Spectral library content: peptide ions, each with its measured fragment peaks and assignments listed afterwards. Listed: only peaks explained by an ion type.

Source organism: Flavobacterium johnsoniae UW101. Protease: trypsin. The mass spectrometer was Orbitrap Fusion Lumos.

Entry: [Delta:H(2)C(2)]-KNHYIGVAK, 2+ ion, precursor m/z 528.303
110.0705 <5%> "immonium H"
127.1226 <7%> "a1"
129.1019 <100%> "y1-H2O"
130.0859 <20%> "y1-NH3"
136.0755 <10%> "immonium Y"
147.1124 <33%> "y1"
155.1173 <12%> "b1"
200.1393 <13%> "y2-H2O"
218.1497 <31%> "y2"
252.1343 <10%> "b2-NH3"
285.1450 <9%> "b4^2"
370.1985 <14%> "b6^2"
419.7325 <10%> "b7^2"
487.3253 <9%> "y5"
519.7906 <40%> "precursor-NH3^2"
552.2561 <13%> "b4-NH3"
569.2843 <9%> "b4"
722.3605 <16%> "b6-NH3"
739.3878 <15%> "b6"
787.4462 <17%> "y7"
821.4271 <10%> "b7-NH3"
909.4911 <16%> "b8"
Confidence: 0.85